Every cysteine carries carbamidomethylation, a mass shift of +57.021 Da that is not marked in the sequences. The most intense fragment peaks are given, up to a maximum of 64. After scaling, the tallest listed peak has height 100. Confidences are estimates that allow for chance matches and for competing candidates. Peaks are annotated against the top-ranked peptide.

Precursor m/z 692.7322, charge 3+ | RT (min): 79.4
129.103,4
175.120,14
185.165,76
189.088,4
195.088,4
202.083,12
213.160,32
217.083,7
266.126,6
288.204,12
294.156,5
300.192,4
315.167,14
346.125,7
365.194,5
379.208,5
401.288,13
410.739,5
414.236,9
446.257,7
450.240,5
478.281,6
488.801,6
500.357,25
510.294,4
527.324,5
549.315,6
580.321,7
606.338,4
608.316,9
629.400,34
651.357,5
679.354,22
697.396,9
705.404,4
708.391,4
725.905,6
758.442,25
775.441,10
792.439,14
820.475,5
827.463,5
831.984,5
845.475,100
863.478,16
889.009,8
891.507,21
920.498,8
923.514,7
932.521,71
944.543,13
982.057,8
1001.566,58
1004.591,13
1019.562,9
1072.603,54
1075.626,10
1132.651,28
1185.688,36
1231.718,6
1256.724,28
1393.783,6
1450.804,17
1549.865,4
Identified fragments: 845.475 -> y7 | 185.165 -> a2 | 932.521 -> y18++ | 1001.566 -> y9 | 1072.603 -> y10 | 1185.688 -> y11 | 629.400 -> y5 | 213.160 -> b2 | 1132.651 -> b12 | 1256.724 -> y12 | 500.357 -> y4 | 758.442 -> y6 | 891.507 -> b9 | 1450.804 -> y14 | 175.120 -> y1 | 315.167 -> internal-SNI | 1004.591 -> b10 | 401.288 -> y3 | 944.543 -> y8 | 202.083 -> internal-SN | 288.204 -> y2 | 1075.626 -> b11 | 775.441 -> y15++ | 697.396 -> y13++ | 414.236 -> b4 | 982.057 -> y19++ | 889.009 -> y17++ | 217.083 -> internal-SE | 923.514 -> y18-H2O++ | 446.257 -> b9++ | 346.125 -> internal-SEE | 1393.783 -> y13 | 266.126 -> internal-GHA | 725.905 -> y14++ | 1231.718 -> b13 | 820.475 -> b8 | 831.984 -> y16++ | 365.194 -> internal-VGHA | 410.739 -> b8++ | 527.324 -> b5 | 827.463 -> y7-H2O | 294.156 -> internal-VGH | 379.208 -> internal-GHAL | 510.294 -> b5-NH3 | 195.088 -> internal-GH | 189.088 -> internal-SE-CO | 1549.865 -> y15 | 300.192 -> b3
Peptide matches: {"LVSNIVGHALAGVSEEVLLR": "99%"}
PTMs: none; Chemical formula: C92H158N26O28; Theoretical neutral mass: 2075.1739 Da; Cleavages seen: 19 of 19; Neutral mass: 2075.175 Da; Order not shown by the fragments: none

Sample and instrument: The peptides come from proteins digested with trypsin. Peptides were fragmented with HCD and the spectra were recorded on Q Exactive.